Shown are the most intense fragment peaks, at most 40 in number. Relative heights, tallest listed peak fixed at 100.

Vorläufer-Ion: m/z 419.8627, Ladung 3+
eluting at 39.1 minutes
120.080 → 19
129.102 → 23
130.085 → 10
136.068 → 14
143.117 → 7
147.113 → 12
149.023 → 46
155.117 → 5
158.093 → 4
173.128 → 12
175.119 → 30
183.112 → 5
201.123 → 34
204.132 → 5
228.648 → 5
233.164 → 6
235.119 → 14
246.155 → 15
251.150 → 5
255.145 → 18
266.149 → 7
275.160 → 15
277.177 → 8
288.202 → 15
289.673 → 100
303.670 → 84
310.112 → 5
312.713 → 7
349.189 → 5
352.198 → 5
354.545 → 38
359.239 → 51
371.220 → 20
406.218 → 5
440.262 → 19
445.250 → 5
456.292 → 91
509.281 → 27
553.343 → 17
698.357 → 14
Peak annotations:
175.119  y_1 +R
288.202  y_2 +I
359.239  y_3 +A
456.292  y_4 +P
228.648  y_4²⁺
553.343  y_5 +P
277.177  y_5²⁺
158.093  y_1-NH3
183.112  b_2-H3PO4
440.262  b_4-H3PO4
266.149  int(PPA)
Putative peptide: S(+79.97)LTRS(+79.97)PPAIR
Match probability: 0.40
Runners-up: SLT(+79.97)RS(+79.97)PPAIR [0.40]; S(+79.97)LT(+79.97)RSPPAIR [0.20]
Protein match: Serine/arginine repetitive matrix protein 2 (SRRM2, Q9UQ35) | Location: 2067-2076 | Organism: Homo sapiens

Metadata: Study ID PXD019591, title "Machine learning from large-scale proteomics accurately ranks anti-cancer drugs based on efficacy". The material is from Homo sapiens. The sample: material: cancer cell line. Enzyme: trypsin. Analysis was carried out on Q Exactive Plus.